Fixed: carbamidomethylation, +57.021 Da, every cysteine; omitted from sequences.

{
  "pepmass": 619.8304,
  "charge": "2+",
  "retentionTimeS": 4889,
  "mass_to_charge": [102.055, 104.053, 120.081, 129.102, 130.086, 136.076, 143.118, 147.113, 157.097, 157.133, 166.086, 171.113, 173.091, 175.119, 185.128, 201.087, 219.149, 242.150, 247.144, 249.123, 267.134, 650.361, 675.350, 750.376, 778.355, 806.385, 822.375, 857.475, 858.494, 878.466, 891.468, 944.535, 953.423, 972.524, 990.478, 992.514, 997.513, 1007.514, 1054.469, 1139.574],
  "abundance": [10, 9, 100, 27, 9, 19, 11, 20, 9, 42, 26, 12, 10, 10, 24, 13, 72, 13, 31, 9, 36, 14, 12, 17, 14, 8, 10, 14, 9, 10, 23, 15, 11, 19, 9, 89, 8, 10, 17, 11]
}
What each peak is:
166.086	y(1) +F
267.134	y(2) +T
891.468	y(8)
992.514	y(9) +T
1139.574	y(10) +F
247.144	b(2) +VF
675.350	b(6)
972.524	b(9) +PSI
249.123	y(2)-H2O
219.149	a(2)
944.535	a(9)
120.081	imm F
Potential peptides: {"VFTGNRPSITF": 0.99}
Modifications: none
Precursor mass error: +0.6 ppm
Observed mass: 1237.646 Da
Termini: one end was not made by the enzyme
Stretches of unproven order: G4-R6, P7-I9

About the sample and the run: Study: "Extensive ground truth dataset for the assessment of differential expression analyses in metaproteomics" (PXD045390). The proteins underwent trypsin digestion. Acquired on Orbitrap Exploris 480 with HCD.